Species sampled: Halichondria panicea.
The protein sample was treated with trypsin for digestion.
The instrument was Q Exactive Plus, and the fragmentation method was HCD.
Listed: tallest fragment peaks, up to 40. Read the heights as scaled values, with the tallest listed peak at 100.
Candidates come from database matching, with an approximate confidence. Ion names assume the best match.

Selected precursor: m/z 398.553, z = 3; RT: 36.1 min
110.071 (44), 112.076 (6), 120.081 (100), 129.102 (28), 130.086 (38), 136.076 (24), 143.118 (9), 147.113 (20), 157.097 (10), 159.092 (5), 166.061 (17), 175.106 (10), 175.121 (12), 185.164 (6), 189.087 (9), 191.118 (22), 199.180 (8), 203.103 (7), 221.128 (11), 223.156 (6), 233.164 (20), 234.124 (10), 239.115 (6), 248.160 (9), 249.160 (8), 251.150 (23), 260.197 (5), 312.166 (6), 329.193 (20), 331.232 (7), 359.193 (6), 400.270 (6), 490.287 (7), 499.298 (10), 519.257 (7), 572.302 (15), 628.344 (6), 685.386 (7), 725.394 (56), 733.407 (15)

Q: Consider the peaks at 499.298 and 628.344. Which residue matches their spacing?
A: The gap equals 129.046 and corresponds to glutamate (E), which has a residue mass of 129.043.

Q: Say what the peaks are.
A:
y1 175.12
y3 329.19
y5 499.30
y6 628.34
y7 725.39
y3-17 312.17
a2 191.12
internal IH-28 223.16
internal IH 251.15
H immonium 110.07
F immonium 120.08

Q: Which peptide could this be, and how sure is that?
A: {"AFIHPEGLPGR": 0.99}